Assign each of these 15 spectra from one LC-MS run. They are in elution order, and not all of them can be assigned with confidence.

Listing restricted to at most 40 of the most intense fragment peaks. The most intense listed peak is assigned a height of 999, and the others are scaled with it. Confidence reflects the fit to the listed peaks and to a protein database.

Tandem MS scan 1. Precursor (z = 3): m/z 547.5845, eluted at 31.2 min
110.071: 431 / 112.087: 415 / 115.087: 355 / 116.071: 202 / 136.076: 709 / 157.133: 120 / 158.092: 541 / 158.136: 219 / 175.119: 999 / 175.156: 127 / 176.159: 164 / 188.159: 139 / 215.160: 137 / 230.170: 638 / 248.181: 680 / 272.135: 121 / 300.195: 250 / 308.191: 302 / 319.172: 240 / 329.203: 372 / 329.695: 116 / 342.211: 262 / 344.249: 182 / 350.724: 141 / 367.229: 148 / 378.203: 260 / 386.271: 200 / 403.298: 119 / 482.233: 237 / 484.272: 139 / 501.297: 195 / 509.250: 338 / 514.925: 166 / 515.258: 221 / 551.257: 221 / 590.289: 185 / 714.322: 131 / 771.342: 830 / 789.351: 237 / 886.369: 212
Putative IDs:
  (tmt)-RDRDGYS(ph)YGSR	very high, 98%
Mass error: +0.6 ppm
Backbone bonds with an ion: 6 of 10
Source protein: Serine/arginine-rich splicing factor 6 (SRSF6, Q13247)
Protein positions: 75-85
Organism: Homo sapiens
Neutral mass: 1639.732 Da
Assigned peaks:
y1	175.119
y3	319.172
y4	482.233
b1	386.271
b2	501.297
b3 2+	329.203
y1-NH3	158.092
y5-H3PO4	551.257
y6-H3PO4	714.322
y7-H3PO4	771.342
y8-H3PO4	886.369
b2-NH3	484.272
b4-NH3 2+	378.203
precursor-H3PO4 3+	514.925
internal DR	272.135
Imm-R-NH3	112.087
Imm-Y	136.076
tag ion	230.170
precursor-H3PO4 3+ isotope	515.258

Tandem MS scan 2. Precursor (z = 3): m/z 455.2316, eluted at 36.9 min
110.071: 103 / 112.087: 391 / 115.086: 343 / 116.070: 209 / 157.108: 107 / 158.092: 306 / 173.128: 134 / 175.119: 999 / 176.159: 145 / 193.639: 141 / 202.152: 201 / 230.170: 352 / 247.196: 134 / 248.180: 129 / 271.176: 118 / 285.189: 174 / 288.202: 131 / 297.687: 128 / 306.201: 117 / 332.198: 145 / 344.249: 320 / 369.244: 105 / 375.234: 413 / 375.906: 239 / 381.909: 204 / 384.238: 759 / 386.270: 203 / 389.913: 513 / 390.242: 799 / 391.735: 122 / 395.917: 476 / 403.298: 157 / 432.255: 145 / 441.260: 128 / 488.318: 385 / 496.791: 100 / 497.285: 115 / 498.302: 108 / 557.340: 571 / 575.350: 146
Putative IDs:
  (tmt)-RS(ph)RS(ph)ISLR	high, 85%
  (tmt)-RS(ph)RSIS(ph)LR	very low, 10%
The site of the modification is ambiguous.
Mass error: -0.5 ppm
Backbone bonds with an ion: 5 of 7
Source protein: Serine/arginine-rich splicing factor 7 (SRSF7, Q16629)
Protein positions: 162-169
Organism: Homo sapiens
Neutral mass: 1362.673 Da
Assigned peaks (best match):
y1	175.119
y2	288.202
y3	375.234
y4	488.318
b1	386.270
b1 2+	193.639
y1-H2O	157.108
y1-NH3	158.092
y2-NH3	271.176
y5-H3PO4	557.340
b3-H3PO4 2+	306.201
Imm-R-NH3	112.087
tag ion	230.170

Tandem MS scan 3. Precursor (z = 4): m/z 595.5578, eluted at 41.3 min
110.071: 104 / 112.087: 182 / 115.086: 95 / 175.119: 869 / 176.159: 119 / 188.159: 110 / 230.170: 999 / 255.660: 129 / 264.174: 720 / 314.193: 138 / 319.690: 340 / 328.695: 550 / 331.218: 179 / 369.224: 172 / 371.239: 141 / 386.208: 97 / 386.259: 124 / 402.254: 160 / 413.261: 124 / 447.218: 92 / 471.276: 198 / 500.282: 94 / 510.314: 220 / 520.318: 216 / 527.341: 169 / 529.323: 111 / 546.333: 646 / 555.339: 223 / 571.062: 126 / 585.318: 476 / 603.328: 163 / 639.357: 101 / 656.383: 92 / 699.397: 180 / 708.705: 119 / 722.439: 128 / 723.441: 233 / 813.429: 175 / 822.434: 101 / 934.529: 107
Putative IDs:
  (tmt)-RTAS(ph)NPK(tmt)VENEDEPVR	moderate, 70%
  (tmt)-RT(ph)ASNPK(tmt)VENEDEPVR	very low, 20%
The site of the modification is ambiguous.
Source protein: Isoform 2 of Phosphatidylinositol 4-kinase beta (PI4KB, Q9UBF8-2)
Protein positions: 291-306
Organism: Homo sapiens
Neutral mass: 2378.202 Da
Assigned peaks (best match):
y1	175.119
y3	371.239
y4	500.282
b4-H3PO4 2+	314.193
precursor-H3PO4 4+	571.062
Imm-R-NH3	112.087
tag ion	230.170

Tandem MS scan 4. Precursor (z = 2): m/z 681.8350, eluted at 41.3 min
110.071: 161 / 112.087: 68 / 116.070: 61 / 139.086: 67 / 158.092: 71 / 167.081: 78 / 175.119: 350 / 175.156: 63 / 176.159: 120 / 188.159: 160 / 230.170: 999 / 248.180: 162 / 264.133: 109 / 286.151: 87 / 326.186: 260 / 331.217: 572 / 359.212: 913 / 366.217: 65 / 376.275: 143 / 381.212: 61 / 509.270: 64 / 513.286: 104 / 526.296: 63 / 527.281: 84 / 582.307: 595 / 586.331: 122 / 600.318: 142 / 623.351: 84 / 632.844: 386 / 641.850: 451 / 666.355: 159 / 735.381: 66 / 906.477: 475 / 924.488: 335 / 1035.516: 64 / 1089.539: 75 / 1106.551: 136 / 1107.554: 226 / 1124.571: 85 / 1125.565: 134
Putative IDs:
  (tmt)-EPGS(ph)PPSVQR	high, 95%
Mass error: +0.8 ppm
Backbone bonds with an ion: 4 of 9
Source protein: Coiled-coil domain-containing protein 86 (CCDC86, Q9H6F5)
Protein positions: 44-53
Organism: Homo sapiens
Neutral mass: 1361.655 Da
Assigned peaks:
y1	175.119
y5	586.331
b1	359.212
b3	513.286
y1-NH3	158.092
y2-NH3	286.151
y6-NH3	666.355
y9-H3PO4	906.477
b4-H3PO4	582.307
a1	331.217
precursor-H3PO4 2+	632.844
internal PPSV	381.212
internal PPSVQ	509.270
Imm-R-NH3	112.087
tag ion	230.170

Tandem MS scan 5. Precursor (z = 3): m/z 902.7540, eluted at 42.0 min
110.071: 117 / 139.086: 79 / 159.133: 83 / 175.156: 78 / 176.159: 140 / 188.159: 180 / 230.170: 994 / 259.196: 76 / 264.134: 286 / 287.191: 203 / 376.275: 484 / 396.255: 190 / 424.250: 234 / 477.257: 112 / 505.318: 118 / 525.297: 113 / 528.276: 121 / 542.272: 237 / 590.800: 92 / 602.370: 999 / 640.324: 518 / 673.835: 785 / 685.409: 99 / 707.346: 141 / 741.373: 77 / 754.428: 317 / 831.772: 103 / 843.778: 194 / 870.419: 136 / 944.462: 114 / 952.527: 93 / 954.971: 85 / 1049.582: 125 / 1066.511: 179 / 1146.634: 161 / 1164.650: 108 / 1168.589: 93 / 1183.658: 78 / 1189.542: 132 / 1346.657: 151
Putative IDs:
  (tmt)-GHTDTEGRPPS(ph)PPPTST(ph)PEK(tmt)	moderate, 70%
  (tmt)-GHTDTEGRPPS(ph)PPPT(ph)STPEK(tmt)	very low, 20%
  (tmt)-GHTDTEGRPPS(ph)PPPTS(ph)TPEK(tmt)	very low, 5%
The site of the modification is ambiguous.
Source protein: Heat shock factor protein 1 (HSF1, Q00613)
Protein positions: 353-372
Organism: Homo sapiens
Neutral mass: 2705.240 Da
Assigned peaks (best match):
y1	376.275
y2	505.318
y3	602.370
b1	287.191
b2	424.250
b3	525.297
b4	640.324
b5	741.373
b6	870.419
b8 2+	542.272
b9 2+	590.800
y4-H3PO4	685.409
y9-H3PO4	1164.650
b8-NH3	1066.511
b11-H3PO4	1346.657
b11-H3PO4 2+	673.835
a1	259.196
a2	396.255
Imm-H	110.071
tag ion	230.170

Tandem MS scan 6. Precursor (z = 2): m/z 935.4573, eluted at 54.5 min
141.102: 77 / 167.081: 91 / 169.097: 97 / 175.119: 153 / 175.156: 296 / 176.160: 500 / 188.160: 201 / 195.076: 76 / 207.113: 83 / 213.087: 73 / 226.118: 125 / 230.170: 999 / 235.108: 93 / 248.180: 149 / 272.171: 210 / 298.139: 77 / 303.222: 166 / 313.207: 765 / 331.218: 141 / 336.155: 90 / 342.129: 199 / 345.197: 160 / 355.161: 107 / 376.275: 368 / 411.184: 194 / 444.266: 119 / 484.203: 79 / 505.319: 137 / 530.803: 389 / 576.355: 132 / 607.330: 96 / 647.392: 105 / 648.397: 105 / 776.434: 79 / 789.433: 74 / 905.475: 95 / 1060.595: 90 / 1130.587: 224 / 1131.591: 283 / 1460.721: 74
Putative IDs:
  (tmt)-T(ph)PTMPQEEAAEK(tmt)	high, 95%
  (tmt)-TPT(ph)MPQEEAAEK(tmt)	very low, 5%
The site of the modification is ambiguous.
Mass error: +0.2 ppm
Backbone bonds with an ion: 8 of 11
Source protein: Isoform 2 of Cyclin-dependent kinase 12 (CDK12, Q9NYV4-2)
Protein positions: 1244-1255
Organism: Homo sapiens
Neutral mass: 1868.900 Da
Assigned peaks (best match):
y1	376.275
y2	505.319
y3	576.355
y4	647.392
y5	776.434
y6	905.475
y8	1130.587
b1	411.184
tag ion	230.170
y8 isotope	1131.591

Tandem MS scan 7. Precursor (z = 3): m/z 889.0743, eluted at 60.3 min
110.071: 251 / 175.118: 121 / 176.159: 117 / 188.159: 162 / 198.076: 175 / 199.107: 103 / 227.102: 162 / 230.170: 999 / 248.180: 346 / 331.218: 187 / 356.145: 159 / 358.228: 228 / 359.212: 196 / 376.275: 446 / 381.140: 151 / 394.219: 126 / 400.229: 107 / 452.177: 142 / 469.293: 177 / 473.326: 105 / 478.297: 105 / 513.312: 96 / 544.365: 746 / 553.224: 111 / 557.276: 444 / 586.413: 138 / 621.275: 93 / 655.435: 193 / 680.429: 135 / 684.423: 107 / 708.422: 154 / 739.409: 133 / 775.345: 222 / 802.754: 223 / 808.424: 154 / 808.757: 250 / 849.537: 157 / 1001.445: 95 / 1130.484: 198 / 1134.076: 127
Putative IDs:
  (tmt)-EM(ox)DMS(ph)PEEVVASPRAS(ph)PAK(tmt)	low, 45%
  (tmt)-EM(ox)DMS(ph)PEEVVAS(ph)PRASPAK(tmt)	very low, 25%
  (tmt)-EM(ox)DMSPEEVVAS(ph)PRAS(ph)PAK(tmt)	very low, 20%
The site of the modification is ambiguous.
Source protein: E3 ubiquitin-protein ligase TRIM32 (TRIM32, Q13049)
Protein positions: 324-342
Organism: Homo sapiens
Neutral mass: 2664.201 Da
Assigned peaks (best match):
y1	376.275
y3	544.365
b1	359.212
b3	621.275
y5-H3PO4	684.423
y7-H3PO4 2+	469.293
b3-CH4SO	557.276
a1	331.218
internal PEE	356.145
tag ion	230.170

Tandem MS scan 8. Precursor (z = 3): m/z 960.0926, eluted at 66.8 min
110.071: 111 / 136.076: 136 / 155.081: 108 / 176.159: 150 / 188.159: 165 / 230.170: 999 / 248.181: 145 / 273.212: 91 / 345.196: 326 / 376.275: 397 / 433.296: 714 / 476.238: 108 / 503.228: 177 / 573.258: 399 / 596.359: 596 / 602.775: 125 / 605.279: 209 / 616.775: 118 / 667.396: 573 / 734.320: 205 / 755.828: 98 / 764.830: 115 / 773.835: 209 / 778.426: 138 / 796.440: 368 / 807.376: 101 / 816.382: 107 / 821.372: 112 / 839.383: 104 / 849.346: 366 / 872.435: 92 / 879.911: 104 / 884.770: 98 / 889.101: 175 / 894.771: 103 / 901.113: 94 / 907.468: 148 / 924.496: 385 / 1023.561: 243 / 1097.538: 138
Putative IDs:
  (tmt)-DMEEDRAS(ph)SSS(ph)GTIVQEAYGK(tmt)	very low, 35%
  (tmt)-DMEEDRAS(ph)SS(ph)SGTIVQEAYGK(tmt)	very low, 30%
  (tmt)-DMEEDRAS(ph)SSSGT(ph)IVQEAYGK(tmt)	very low, 20%
  (tmt)-DMEEDRAS(ph)S(ph)SSGTIVQEAYGK(tmt)	very low, 5%
The site of the modification is ambiguous.
Source protein: Nesprin-2 (SYNE2, Q8WXH0)
Protein positions: 4149-4169
Organism: Homo sapiens
Neutral mass: 2877.256 Da
Assigned peaks (best match):
y1	376.275
y2	433.296
y3	596.359
y4	667.396
y5	796.440
y6	924.496
y7	1023.561
b1	345.196
b2	476.238
b3	605.279
b4	734.320
b5	849.346
b6 2+	503.228
y5-H2O	778.426
y6-NH3	907.468
b8-H3PO4 2+	573.258
b9-H3PO4 2+	616.775
Imm-Y	136.076
tag ion	230.170

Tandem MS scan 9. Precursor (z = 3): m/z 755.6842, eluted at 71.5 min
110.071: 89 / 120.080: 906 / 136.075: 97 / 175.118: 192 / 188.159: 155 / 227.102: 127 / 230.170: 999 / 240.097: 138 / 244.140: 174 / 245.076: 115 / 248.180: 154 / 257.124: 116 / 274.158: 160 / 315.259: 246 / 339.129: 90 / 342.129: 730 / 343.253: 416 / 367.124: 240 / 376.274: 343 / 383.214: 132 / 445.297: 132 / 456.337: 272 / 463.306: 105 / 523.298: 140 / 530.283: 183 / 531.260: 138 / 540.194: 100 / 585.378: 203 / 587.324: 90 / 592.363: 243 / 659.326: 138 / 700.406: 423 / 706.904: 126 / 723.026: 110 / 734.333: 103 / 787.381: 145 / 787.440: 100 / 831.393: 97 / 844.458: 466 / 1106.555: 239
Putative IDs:
  (tmt)-ILEDSGFDEQQEFRS(ph)R	very high, 99%
Mass error: -0.3 ppm
Backbone bonds with an ion: 8 of 15
Source protein: TBC1 domain family member 4 (TBC1D4, O60343)
Protein positions: 300-315
Organism: Homo sapiens
Neutral mass: 2264.031 Da
Assigned peaks:
y1	175.118
b1	343.253
b2	456.337
b3	585.378
b4	700.406
b5	787.440
b6	844.458
b8	1106.555
y2-H3PO4	244.140
y4-H3PO4 2+	274.158
y8-H3PO4 2+	531.260
y12-H3PO4 2+	734.333
a1	315.259
precursor-H3PO4 3+	723.026
internal ED	245.076
internal QQ	257.124
Imm-F	120.080
tag ion	230.170

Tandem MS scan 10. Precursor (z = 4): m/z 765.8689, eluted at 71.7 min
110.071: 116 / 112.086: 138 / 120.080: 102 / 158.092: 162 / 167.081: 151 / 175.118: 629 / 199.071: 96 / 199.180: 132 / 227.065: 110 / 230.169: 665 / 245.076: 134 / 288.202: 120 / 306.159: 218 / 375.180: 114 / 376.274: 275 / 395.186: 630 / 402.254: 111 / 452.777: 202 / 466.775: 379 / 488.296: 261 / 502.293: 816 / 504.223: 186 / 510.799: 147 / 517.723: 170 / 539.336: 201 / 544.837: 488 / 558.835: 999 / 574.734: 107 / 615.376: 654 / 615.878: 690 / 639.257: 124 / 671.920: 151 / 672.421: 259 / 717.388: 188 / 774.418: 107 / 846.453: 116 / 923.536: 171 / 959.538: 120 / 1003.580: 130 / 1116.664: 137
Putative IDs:
  (tmt)-SK(tmt)EEAIIIVEDEDEDERES(ph)MR	very high, 99%
Mass error: +1.7 ppm
Backbone bonds with an ion: 8 of 20
Source protein: Testis-specific Y-encoded-like protein 2 (TSPYL2, Q9H2G4)
Protein positions: 164-184
Organism: Homo sapiens
Neutral mass: 3059.446 Da
Assigned peaks:
y1	175.118
y2	306.159
b3 2+	402.254
b4 2+	466.775
b5	1003.580
b5 2+	502.293
b6	1116.664
b6 2+	558.835
b7 2+	615.376
b8 2+	671.920
y1-NH3	158.092
y3-H3PO4	375.180
y4-H3PO4	504.223
y6-H3PO4 2+	395.186
y9-H3PO4 2+	574.734
y10-H3PO4 2+	639.257
internal ED-H2O	227.065
internal ED	245.076
Imm-R-NH3	112.086
tag ion	230.169
b7 2+ isotope	615.878

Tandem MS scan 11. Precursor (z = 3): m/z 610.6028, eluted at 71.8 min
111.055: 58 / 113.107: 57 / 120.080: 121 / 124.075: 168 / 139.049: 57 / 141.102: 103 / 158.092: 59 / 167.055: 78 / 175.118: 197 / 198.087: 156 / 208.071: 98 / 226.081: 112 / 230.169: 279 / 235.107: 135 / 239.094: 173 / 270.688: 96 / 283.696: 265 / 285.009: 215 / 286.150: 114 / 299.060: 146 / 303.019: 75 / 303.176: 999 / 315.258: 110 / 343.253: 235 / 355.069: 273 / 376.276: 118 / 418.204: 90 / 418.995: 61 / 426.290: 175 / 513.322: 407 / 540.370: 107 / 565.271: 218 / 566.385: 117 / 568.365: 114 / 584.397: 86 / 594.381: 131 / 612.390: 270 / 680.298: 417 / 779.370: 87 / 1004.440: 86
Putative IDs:
  (tmt)-LT(ph)SVSS(ph)SVDFDQR	very low, 25%
  (tmt)-LT(ph)SVSSS(ph)VDFDQR	very low, 20%
  (tmt)-LT(ph)SVS(ph)SSVDFDQR	very low, 15%
  (tmt)-LTS(ph)VSS(ph)SVDFDQR	very low, 10%
The site of the modification is ambiguous.
Neutral mass: 1828.787 Da
Assigned peaks (best match):
y1	175.118
y2	303.176
y3	418.204
y4	565.271
y5	680.298
y6	779.370
b1	343.253
y1-NH3	158.092
y2-NH3	286.150
b2-H3PO4	426.290
b3-H3PO4	513.322
b4-H3PO4	612.390
a1	315.258
Imm-F	120.080
tag ion	230.169

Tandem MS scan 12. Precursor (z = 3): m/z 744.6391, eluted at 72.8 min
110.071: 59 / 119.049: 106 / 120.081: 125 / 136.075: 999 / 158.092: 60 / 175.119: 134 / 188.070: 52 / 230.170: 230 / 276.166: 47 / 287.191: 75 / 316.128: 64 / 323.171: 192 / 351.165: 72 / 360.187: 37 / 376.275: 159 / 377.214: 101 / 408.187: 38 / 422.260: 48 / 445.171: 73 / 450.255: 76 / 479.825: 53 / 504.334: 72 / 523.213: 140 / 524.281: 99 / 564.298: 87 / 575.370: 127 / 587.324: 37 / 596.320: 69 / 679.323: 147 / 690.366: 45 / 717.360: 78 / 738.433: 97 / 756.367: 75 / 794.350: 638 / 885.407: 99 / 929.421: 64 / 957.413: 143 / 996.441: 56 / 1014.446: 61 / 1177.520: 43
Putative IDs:
  (tmt)-GYNDDYYEES(ph)YFTTR	very high, 99%
Mass error: +0.9 ppm
Backbone bonds with an ion: 10 of 14
Source protein: Emerin (EMD, P50402)
Protein positions: 89-103
Organism: Homo sapiens
Neutral mass: 2230.895 Da
Assigned peaks:
y1	175.119
y2	276.166
y3	377.214
y4	524.281
b1	287.191
b2	450.255
b3	564.298
b4	679.323
b5	794.350
b6	957.413
y1-NH3	158.092
y3-NH3	360.187
y6-H3PO4	756.367
y7-H3PO4	885.407
y8-H3PO4	1014.446
y9-H3PO4	1177.520
a2	422.260
a6	929.421
Imm-F	120.081
Imm-Y	136.075
tag ion	230.170

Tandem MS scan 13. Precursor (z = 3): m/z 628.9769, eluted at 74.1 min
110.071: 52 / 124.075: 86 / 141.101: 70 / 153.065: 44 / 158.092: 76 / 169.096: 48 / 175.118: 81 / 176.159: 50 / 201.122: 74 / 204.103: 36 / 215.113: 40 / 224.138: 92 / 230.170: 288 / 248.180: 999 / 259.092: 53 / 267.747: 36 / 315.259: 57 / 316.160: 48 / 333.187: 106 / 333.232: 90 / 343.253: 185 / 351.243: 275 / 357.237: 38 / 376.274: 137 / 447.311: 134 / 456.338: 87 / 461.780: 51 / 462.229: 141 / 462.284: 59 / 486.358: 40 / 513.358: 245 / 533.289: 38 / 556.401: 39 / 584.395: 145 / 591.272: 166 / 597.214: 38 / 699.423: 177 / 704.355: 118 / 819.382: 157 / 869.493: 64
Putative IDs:
  (tmt)-ILGADTS(ph)VDLEETGR	low, 60%
  (tmt)-ILGADT(ph)SVDLEETGR	low, 40%
The site of the modification is ambiguous.
Source protein: ATP synthase F(1) complex subunit alpha, mitochondrial (ATP5F1A, P25705)
Protein positions: 59-73
Organism: Homo sapiens
Neutral mass: 1883.909 Da
Assigned peaks (best match):
y1	175.118
y3	333.187
y4	462.229
y5	591.272
y6	704.355
y7	819.382
b1	343.253
b2	456.338
b3	513.358
b4	584.395
b5	699.423
y1-NH3	158.092
y2-NH3	215.113
y3-NH3	316.160
b7-H3PO4	869.493
a1	315.259
a4	556.401
tag ion	230.170

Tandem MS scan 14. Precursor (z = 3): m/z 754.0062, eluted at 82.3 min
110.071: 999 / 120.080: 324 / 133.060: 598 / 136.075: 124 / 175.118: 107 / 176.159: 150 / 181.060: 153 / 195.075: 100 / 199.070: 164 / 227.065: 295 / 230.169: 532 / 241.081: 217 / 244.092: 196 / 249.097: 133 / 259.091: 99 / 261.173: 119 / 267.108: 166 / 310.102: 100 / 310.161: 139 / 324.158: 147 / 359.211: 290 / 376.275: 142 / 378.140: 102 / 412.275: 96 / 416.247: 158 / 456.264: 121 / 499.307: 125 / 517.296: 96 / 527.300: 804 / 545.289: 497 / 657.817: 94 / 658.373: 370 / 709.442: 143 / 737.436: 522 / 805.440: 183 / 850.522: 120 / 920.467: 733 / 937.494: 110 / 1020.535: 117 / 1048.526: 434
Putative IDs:
  (tmt)-EPAPLLS(ph)AQYETLSDSDD	moderate, 65%
  (tmt)-EPAPLLSAQY(ph)ETLSDSDD	very low, 10%
  (tmt)-EPAPLLSAQYETLSDS(ph)DD	very low, 5%
  (tmt)-EPAPLLSAQYETLS(ph)DSDD	very low, 5%
The site of the modification is ambiguous.
Source protein: Nuclear receptor corepressor 1 (NCOR1, O75376)
Protein positions: 2423-2440
Organism: Homo sapiens
Neutral mass: 2258.997 Da
Assigned peaks (best match):
b1	359.211
b2	456.264
b3	527.300
b5	737.436
b6	850.522
a3	499.307
a5	709.442
Imm-Y	136.075
tag ion	230.169

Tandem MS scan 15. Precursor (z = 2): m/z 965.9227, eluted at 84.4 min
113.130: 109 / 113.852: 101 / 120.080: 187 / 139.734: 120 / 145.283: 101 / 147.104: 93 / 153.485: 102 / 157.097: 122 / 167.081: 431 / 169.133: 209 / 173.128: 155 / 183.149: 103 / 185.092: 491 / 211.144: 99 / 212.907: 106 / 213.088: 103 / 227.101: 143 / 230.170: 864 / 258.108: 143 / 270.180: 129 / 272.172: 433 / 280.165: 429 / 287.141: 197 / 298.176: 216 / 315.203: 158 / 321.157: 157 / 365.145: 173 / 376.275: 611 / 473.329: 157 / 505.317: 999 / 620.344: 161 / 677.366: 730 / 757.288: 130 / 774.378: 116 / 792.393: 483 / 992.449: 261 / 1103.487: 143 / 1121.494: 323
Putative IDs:
  (ac)-MLPSLQES(ph)MDGDEK(tmt)	very high, 99%
Mass error: +0.2 ppm
Backbone bonds with an ion: 6 of 13
Source protein: Protein Njmu-R1 (C17orf75, Q9HAS0)
Protein positions: 1-14
Organism: Homo sapiens
Neutral mass: 1929.831 Da
Assigned peaks:
y1	376.275
y2	505.317
y3	620.344
y4	677.366
y5	792.393
b2	287.141
y5-H2O	774.378
y7-H3PO4	992.449
y8-H3PO4	1121.494
internal LPS-H2O	280.165
internal LPS	298.176
tag ion	230.170

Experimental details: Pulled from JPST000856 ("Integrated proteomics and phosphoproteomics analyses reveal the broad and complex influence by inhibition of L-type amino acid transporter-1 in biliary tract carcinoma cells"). The biological material was derived from Homo sapiens. Sample details: strain: KKU-213; material: biliary tract cancer cells; extract: IMAC phosphopeptide enrichment. Peptides were generated by digestion with trypsin. MS instrument: Q Exactive.